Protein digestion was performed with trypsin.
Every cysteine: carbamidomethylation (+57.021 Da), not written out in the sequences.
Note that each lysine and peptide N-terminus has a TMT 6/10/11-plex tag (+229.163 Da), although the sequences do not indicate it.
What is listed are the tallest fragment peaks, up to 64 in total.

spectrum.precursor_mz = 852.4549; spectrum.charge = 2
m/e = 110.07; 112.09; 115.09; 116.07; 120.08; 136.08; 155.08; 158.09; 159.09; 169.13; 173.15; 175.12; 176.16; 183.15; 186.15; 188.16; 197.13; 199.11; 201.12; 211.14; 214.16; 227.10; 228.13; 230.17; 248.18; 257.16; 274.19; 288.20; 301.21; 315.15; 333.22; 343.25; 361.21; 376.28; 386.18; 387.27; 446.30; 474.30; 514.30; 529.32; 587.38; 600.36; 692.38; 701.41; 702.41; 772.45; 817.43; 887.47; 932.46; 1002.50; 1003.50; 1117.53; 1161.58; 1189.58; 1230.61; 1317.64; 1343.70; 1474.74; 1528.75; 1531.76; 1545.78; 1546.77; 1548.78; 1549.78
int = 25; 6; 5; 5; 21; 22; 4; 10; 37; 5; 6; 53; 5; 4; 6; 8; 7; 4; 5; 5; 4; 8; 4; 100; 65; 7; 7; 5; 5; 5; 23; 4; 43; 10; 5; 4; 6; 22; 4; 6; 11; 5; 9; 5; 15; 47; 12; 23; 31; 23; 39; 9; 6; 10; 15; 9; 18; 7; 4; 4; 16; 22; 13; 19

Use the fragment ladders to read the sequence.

Precursor m/z = 852.4549, charge = 2+, neutral mass = 1702.895 Da.

With water plus a proton (19.018) as the starting point, the y ladder from the C-terminus reads:
y1 175.12: +156.10 = R
y2 274.19: +99.07 = V
y3 387.27: +113.08 = L/I
y5 701.41: +314.14 = possibly Q + W (order not shown)
y6 772.45: +71.04 = A
y7 887.47: +115.02 = D
y8 1002.50: +115.03 = D
y9 1117.53: +115.03 = D
y10 1230.61: +113.08 = L/I
y11 1343.70: +113.09 = L/I
End of the y ladder to MH+: 360.20 = M with the terminal +229.16

b series read N-terminus first; origin at a proton (1.007):
b1 361.21: +360.20 = M with the terminal +229.16
b2 474.30: +113.09 = L/I
b3 587.38: +113.08 = L/I
b4 702.41: +115.03 = D
b5 817.43: +115.02 = D
b6 932.46: +115.03 = D
b7 1003.50: +71.04 = A
b8 1189.58: +186.08 = W
b9 1317.64: +128.06 = Q
Final b -> MH+ less water: 368.25 = residues not identified by this step

Match = MILDDDAWQIVR, mass (calc.) = 1702.892 Da. The masses do not tell L from I, so that choice is not read from the ladders.

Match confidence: 99%
Labelled peaks: immonium R-NH3 at 112.09 | y1-NH3 at 158.09 | immonium W at 159.09 | y1 at 175.12 | cleaved tag at 230.17 | y2-NH3 at 257.16 | y2 at 274.19 | internal-WQ at 315.15 | a1 at 333.22 | b1 at 361.21 | internal-AWQ at 386.18 | y3 at 387.27 | a2 at 446.30 | b2 at 474.30 | b3 at 587.38 | y5 at 701.41 | b4 at 702.41 | y6 at 772.45 | b5 at 817.43 | y7 at 887.47 | b6 at 932.46 | y8 at 1002.50 | b7 at 1003.50 | y9 at 1117.53 | a8 at 1161.58 | b8 at 1189.58 | y10 at 1230.61 | b9 at 1317.64 | y11 at 1343.70